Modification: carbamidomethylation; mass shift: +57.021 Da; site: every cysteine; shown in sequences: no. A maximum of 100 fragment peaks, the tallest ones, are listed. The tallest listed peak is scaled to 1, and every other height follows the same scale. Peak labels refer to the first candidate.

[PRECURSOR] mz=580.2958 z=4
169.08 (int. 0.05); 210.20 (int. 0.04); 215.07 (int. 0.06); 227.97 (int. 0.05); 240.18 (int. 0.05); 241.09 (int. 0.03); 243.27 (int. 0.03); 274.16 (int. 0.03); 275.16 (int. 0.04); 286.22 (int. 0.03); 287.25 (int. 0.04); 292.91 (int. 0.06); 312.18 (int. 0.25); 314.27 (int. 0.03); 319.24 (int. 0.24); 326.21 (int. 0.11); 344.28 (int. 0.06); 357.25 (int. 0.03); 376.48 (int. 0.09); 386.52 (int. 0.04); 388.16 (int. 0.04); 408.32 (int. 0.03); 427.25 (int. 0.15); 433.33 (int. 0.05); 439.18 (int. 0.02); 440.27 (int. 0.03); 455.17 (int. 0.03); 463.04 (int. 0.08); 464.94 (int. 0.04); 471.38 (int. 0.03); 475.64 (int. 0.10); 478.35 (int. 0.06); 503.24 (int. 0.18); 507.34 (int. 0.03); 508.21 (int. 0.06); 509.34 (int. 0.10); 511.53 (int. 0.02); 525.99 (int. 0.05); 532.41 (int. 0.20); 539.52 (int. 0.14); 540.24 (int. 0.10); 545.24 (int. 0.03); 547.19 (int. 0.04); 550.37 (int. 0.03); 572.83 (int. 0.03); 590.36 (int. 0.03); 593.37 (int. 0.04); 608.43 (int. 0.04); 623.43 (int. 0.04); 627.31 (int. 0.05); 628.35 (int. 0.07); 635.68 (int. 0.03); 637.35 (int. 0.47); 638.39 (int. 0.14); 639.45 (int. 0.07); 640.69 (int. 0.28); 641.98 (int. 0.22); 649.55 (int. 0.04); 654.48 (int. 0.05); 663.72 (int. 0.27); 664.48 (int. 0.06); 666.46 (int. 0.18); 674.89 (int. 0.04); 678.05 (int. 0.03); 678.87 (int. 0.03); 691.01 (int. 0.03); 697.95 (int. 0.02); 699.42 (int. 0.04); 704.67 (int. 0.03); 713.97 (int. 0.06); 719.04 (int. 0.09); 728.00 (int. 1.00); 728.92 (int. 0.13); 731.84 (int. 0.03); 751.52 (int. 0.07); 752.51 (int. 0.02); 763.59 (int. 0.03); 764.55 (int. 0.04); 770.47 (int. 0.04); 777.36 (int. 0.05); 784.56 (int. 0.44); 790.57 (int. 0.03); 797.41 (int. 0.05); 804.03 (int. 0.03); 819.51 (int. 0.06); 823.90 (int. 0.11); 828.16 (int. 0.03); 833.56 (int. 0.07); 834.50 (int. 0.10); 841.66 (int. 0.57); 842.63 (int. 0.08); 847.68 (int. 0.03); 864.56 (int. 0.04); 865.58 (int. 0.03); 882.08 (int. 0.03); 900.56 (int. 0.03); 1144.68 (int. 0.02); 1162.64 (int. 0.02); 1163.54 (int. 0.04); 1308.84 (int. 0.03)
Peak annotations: {"b2": 215.07, "b3": 286.22, "y2": 312.18, "y5++": 319.24, "y6++": 376.48, "y3": 427.25, "b8++": 475.64, "b9++": 532.41, "y4": 540.24, "y10++": 628.35, "y5": 637.35, "y5 iso1": 638.39, "y15+++": 640.69, "b11++": 663.72, "b12-H2O++": 719.04, "b12++": 728.00, "y6": 751.52, "y6 iso1": 752.51, "b13++": 784.56, "b14++": 841.66, "y7": 864.56, "b10": 1162.64}
Candidate sequences:
* [Formyl]-EGAIHREELVYELNPLDHR (weak, 40%)
* another sequence or form (weak, 60%)
Neutral mass: 2317.154 Da

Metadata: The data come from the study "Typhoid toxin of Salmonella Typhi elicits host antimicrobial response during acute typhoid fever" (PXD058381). The origin of the sample is Homo sapiens. The proteins were cleaved with trypsin. Run on LTQ Orbitrap Elite, fragmented with CID. Expect fragment mass errors of up to 0.5 m/z.